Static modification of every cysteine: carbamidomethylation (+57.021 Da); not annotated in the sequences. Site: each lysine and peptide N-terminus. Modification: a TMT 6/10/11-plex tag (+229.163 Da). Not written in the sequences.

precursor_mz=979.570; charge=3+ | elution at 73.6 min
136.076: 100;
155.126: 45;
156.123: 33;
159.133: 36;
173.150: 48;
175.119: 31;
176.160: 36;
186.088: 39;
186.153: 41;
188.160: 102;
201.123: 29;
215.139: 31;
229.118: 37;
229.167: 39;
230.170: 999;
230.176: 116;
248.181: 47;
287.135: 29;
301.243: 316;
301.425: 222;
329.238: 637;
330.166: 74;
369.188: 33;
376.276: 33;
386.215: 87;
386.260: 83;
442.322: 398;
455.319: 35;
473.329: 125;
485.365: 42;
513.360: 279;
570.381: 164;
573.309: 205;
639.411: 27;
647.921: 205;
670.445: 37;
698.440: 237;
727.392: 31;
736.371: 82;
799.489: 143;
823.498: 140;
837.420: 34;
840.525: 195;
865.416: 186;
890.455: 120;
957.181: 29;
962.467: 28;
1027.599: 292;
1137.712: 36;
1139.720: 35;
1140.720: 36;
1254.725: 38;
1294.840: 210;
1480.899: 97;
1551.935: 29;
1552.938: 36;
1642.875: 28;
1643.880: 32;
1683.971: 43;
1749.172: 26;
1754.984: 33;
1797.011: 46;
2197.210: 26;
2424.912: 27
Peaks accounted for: 376.28 y1 | 473.33 y2 | 840.53 y5 | 1294.84 y7 | 647.92 y7(2+) | 1480.90 y9 | 1551.94 y10 | 1797.01 y12 | 329.24 b1 | 442.32 b2 | 513.36 b3 | 570.38 b4 | 698.44 b5 | 799.49 b6 | 1027.60 b8 | 1254.73 b10 | 1642.88 b14 | 455.32 y2-18 | 823.50 y5-17 | 639.41 y7-17(2+) | 301.24 a1 | 485.37 a3 | 670.45 a5 | 186.09 int GQ | 201.12 int LD-28 | 215.14 int TL | 229.12 int LD | 287.14 int GQT | 330.17 int TLD | 230.17 cleaved tag | 1552.94 y10+i | 1643.88 b14+i
Putative peptide: VLAGQTLDINMAGEPKPNRPK
Probability correct: 99%
Could also be: none
PTMs: only the fixed ones; Source protein: RNA-binding protein Raly (Raly, Q64012); Protein positions: 79-99; Protein's organism: Mus musculus; Neutral mass: 2935.688 Da; Residues whose order the peaks leave open: L7-D8, G13-E14, P15-K16, P17-R19

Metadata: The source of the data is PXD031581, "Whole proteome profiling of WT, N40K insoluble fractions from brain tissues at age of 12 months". Sample source (organism): Mus musculus. Proteins were cut into peptides with trypsin. Instrument used: Q Exactive HF. Fragmentation used: HCD.